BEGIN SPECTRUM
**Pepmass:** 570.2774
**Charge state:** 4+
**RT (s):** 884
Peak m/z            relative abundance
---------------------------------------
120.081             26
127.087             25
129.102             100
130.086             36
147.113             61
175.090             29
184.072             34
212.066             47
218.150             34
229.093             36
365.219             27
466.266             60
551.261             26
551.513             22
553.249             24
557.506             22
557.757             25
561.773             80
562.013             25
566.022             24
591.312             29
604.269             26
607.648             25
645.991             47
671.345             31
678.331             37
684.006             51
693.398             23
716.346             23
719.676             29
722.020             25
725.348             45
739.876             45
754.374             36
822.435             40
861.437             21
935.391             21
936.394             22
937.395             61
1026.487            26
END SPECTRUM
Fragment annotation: F immonium (120.081), y1-H2O (129.102), y1-NH3 (130.086), y1 (147.113), b2-NH3 (212.066), y2 (218.150), b2 (229.093), y3 (365.219), y4 (466.266), prec-NH3++++ (566.022), y15+++ (607.648), y16+++ (645.991), y11++ (671.345), y17+++ (684.006), y6 (693.398), y18+++ (722.020), y12++ (739.876), y7 (822.435), y14++ (861.437)
Best hit: NNNDVDKHNNYKENITFAK (0.99)
Modifications: none
Formula: C97H148N30O34
Theoretical neutral mass: 2277.0774 Da
Matched intensity: 53%
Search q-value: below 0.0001
Observed mass: 2277.080 Da

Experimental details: Organisms in this study: Cellulophaga lytica and Pseudosulfitobacter pseudonitzschiae. Sample conditions: material: cells from agar colonies; medium: RMAR agar (1.2% agar). The proteins were cleaved with trypsin. Spectra were acquired by HCD fragmentation; the instrument was Orbitrap Exploris 480.